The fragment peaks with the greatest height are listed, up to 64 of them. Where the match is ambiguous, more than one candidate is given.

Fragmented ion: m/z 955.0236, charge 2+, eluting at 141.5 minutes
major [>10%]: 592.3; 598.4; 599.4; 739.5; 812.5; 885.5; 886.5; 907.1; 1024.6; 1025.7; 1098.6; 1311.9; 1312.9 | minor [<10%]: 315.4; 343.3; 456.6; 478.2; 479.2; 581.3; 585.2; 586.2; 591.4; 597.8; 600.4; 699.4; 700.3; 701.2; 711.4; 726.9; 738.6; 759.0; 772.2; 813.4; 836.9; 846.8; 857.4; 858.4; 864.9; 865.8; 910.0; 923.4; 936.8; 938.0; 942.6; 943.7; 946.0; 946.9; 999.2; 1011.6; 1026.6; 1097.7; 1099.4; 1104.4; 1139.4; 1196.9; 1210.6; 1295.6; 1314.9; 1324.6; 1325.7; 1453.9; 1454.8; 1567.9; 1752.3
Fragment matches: y5 (598.4), y7 (812.5), y9 (1024.6), y10 (1210.6), b1 (343.3), b3 (585.2), b4 (699.4), b5 (885.5), b7 (1097.7), b9 (1311.9), y5-NH3 (581.3), a5 (857.4), p-H2O^2 (946.0), b3+i (586.2), y5+i (599.4), b4+i (700.3), y7+i (813.4), y9+i (1025.7)
Interpretation: [TMT6plex]-ILENWPDVDPNVLR, 99%
PTMs: a TMT 6/10/11-plex tag on the N-terminus; Monoisotopic mass: 1908.0308 Da; Share of listed intensity explained: 47%; Backbone bonds with an ion: 6 of 13; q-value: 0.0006; Protein match: Histone H1/5 (PAPYR_8707, A0ABQ8UA44); Specificity: one end was not made by the enzyme; Order taken from the database: L2-E3, P6-D7, V8-D9, P10-R14

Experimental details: Origin (species): Paratrimastix pyriformis. Sample conditions: material: cells; tmt channels: differential centrifugation subcellular fractions (LOPIT). Proteolytic enzyme: trypsin. Instrument and fragmentation method: Orbitrap Fusion, CID. Fragment masses are of low resolution, good to about 0.5 m/z.